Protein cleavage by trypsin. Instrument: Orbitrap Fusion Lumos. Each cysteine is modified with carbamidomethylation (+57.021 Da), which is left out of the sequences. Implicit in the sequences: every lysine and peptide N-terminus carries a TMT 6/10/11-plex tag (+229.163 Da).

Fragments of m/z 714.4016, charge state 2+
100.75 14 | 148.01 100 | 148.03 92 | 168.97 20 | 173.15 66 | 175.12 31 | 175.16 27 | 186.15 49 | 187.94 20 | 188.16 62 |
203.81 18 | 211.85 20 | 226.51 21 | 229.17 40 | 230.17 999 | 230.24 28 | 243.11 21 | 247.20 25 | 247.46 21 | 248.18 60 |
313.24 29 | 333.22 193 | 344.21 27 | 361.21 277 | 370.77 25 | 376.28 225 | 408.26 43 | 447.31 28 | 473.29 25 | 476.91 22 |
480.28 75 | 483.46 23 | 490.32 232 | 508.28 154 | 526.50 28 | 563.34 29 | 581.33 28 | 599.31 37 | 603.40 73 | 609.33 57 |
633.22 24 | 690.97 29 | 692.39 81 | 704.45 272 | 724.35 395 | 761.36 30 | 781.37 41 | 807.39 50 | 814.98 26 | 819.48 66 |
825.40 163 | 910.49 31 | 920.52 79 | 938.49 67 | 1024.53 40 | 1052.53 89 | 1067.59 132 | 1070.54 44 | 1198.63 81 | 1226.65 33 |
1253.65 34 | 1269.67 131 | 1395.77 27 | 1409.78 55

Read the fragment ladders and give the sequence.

Precursor record: m/z 714.4016 | charge 2+ | neutral mass 1426.789 Da.

y ladder, starting at 19.018 for water plus a proton, read from the C-terminus:
y1 376.28: +357.26 = K(+229.16)
y2 490.32: +114.04 = N
y3 603.40: +113.08 = L/I
y4 704.45: +101.05 = T
y5 819.48: +115.03 = D
y6 920.52: +101.04 = T
y7 1067.59: +147.07 = F
Step from the final y ion to the whole peptide (MH+): 360.21 = M with the terminal +229.16

b ladder (N-terminus first), start = proton (1.007):
b1 361.21: +360.20 = M with the terminal +229.16
b2 508.28: +147.07 = F
b3 609.33: +101.05 = T
b4 724.35: +115.02 = D
b5 825.40: +101.05 = T
b6 938.49: +113.09 = L/I
b7 1052.53: +114.04 = N
Taking water and the last b ion from MH+ leaves 357.26 = K(+229.16)

The matched sequence, MFTDTINK, has a theoretical mass of 1426.790 Da. Caveat: nothing in these steps tells L from I.

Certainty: 99%
Marked peaks: intact tag at 230.17 | b4 at 724.35 | b1 at 361.21 | y4 at 704.45 | y2 at 490.32 | y1 at 376.28 | a1 at 333.22 | b5 at 825.40 | b2 at 508.28 | y7 at 1067.59 | b7 at 1052.53 | y6 at 920.52 | a2 at 480.28 | y3 at 603.40 | b6 at 938.49 | y5 at 819.48 | b3 at 609.33 | b5-H2O at 807.39 | a7 at 1024.53 | a6 at 910.49 | a3 at 581.33 | y4-NH3²⁺ at 344.21 | y2-NH3 at 473.29